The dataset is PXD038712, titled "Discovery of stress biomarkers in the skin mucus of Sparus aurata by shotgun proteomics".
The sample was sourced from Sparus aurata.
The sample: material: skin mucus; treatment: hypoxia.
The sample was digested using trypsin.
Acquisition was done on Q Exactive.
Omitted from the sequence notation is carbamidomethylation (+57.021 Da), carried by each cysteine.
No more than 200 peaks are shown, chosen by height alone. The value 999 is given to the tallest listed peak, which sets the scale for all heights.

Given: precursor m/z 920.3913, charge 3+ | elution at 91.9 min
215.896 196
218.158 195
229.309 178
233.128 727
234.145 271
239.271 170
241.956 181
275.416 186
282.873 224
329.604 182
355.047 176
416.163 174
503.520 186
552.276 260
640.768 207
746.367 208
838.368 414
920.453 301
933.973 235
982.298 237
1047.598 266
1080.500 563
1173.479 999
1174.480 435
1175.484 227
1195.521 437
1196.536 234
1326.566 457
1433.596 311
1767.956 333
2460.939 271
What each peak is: 234.145 (y2) | 746.367 (y6) | 1080.500 (y9) | 1195.521 (y10) | 1326.566 (y11) | 552.276 (b5) | 838.368 (b9) | 1173.479 (b12) | 1433.596 (b14) | 1174.480 (b12+i) | 1175.484 (b12+2i)
Top candidate: SEVVHGGGN[Deamidated]GYDPYMDGYNTYTFSK (prob. 85%) or another sequence or form (prob. 15%)
PTMs: deamidation on N9
Molecular formula: C122H167N29O43S
Precursor mass error: +1.0 ppm
Share of listed intensity explained: 49%
Protein's organism: Sparus aurata
Neutral mass: 2758.152 Da
Order not shown by the fragments: S1-H5, G6-N9, G10-D12, P13-Y14, G17-N19, T20-F23, S24-K25